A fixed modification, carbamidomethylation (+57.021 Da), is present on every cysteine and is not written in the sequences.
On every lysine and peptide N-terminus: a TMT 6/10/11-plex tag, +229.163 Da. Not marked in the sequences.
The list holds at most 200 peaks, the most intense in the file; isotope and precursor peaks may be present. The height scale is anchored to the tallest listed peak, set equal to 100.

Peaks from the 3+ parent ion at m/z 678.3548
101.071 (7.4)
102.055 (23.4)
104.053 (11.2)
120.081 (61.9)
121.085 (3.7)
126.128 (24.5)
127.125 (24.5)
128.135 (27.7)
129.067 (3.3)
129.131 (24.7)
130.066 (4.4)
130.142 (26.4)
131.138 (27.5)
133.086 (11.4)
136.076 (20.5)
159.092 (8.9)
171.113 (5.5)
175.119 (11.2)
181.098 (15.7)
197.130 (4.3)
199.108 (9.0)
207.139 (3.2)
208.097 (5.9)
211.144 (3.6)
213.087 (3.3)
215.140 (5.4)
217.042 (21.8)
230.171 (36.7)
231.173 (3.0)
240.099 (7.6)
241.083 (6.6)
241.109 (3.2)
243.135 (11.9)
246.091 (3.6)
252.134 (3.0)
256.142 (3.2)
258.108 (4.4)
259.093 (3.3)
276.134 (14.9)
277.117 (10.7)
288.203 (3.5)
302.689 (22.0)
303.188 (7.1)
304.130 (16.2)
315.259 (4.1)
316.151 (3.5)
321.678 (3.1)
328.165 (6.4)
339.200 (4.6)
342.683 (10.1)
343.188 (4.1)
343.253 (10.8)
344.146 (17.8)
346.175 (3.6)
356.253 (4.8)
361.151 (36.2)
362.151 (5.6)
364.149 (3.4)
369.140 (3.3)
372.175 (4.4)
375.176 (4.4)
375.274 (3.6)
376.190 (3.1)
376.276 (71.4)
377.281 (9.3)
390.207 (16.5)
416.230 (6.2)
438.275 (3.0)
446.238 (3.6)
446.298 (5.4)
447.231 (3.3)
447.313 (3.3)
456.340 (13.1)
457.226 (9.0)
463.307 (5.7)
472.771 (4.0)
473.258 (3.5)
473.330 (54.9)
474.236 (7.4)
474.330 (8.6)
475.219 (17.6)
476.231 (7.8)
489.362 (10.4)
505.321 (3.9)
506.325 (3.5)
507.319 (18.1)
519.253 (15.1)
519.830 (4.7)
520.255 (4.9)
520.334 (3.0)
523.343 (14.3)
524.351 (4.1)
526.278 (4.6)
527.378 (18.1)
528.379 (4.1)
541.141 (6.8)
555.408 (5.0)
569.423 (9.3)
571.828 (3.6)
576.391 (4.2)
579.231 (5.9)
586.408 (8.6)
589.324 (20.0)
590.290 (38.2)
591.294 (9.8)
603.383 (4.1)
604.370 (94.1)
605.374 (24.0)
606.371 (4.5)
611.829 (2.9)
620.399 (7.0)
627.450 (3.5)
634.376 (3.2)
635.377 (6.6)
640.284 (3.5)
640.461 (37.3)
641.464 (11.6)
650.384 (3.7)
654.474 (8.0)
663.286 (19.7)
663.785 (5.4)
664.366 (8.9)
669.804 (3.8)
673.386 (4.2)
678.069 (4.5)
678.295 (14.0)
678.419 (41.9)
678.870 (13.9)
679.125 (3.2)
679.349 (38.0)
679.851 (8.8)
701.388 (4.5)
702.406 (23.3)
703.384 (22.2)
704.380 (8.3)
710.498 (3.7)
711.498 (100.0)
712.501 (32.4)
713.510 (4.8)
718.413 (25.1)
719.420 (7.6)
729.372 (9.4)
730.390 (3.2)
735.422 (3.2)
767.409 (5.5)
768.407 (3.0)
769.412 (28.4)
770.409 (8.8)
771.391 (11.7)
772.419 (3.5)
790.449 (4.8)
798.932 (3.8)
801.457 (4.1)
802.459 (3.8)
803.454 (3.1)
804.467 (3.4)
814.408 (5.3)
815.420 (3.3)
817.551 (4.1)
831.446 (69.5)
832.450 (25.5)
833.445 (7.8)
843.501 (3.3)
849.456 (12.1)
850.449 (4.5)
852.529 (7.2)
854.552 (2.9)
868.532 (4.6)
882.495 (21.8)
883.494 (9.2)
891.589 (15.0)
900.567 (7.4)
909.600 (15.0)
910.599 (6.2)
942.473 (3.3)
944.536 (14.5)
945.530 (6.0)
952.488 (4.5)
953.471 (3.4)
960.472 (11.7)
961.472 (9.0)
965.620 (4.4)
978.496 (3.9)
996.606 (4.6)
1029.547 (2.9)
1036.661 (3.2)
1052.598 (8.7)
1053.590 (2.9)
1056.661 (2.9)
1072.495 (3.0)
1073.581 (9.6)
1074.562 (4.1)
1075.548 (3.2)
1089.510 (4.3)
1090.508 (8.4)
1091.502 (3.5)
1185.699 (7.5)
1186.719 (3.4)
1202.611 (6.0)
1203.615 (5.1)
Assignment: DMLLELEEQLAESQR, probability 99%
Mods: only the fixed ones
Molecular formula: C83[13C]4H146N21[15N]O31S
Monoisotopic mass: 2032.0350 Da
Error: +3.7 ppm
Bond coverage: 12 of 14
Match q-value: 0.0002
Neutral mass: 2032.043 Da
Order not shown by the fragments: D1-M2, S13-Q14
Assigned peaks: 101.071 (Q immonium); 102.055 (E immonium); 104.053 (M immonium); 126.128 (reporter); 127.125 (reporter); 128.135 (reporter); 129.131 (reporter); 130.142 (reporter); 131.138 (reporter); 175.119 (y1); 230.171 (intact tag); 231.173 (intact tag iso1); 390.207 (y3); 476.231 (b2); 519.253 (y4); 520.255 (y4 iso1); 589.324 (b3); 590.290 (y5); 591.294 (y5 iso1); 702.406 (b4); 703.384 (y6); 803.454 (a5); 814.408 (y7-NH3); 831.446 (b5); 832.450 (b5 iso1); 942.473 (y8-H2O); 944.536 (b6); 960.472 (y8); 961.472 (y8 iso1); 1072.495 (y9-NH3); 1073.581 (b7); 1089.510 (y9); 1202.611 (b8); 1203.615 (b8 iso1)
Apparently also in the isolation window: ILALAPTFEMNPMK, 3+, precursor 678.72. Ions: 376.276 (y1); 456.340 (b2); 507.319 (y2); 527.378 (b3); 604.370 (y3); 640.461 (b4); 711.498 (b5); 718.413 (y4); 849.456 (y5); 909.600 (b7); 978.496 (y6); 1056.661 (b8)

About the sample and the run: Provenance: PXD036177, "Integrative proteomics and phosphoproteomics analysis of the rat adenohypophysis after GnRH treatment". The sample derives from Rattus norvegicus. Enzyme: trypsin. Fragmentation was carried out by HCD, with Q Exactive HF as the instrument.